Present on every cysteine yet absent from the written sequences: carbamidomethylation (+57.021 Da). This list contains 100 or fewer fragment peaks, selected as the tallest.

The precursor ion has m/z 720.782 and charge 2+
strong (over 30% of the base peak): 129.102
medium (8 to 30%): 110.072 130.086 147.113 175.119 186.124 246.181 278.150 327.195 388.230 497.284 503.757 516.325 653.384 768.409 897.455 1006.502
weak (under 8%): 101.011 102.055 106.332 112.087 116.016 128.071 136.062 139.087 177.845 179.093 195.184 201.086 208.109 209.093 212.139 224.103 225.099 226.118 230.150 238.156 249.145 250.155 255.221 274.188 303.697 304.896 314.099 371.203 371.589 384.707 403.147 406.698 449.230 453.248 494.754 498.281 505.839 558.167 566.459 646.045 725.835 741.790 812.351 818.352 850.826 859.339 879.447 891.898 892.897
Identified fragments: no ion series assigned
What it could be: none found

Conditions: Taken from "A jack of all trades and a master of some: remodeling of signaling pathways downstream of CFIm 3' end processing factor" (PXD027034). The sample originates from Homo sapiens. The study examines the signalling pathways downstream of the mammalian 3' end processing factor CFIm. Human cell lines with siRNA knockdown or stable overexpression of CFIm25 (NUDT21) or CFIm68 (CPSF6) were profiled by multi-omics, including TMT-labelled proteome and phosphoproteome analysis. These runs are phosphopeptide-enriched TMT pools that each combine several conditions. The instrument used was Q Exactive HF.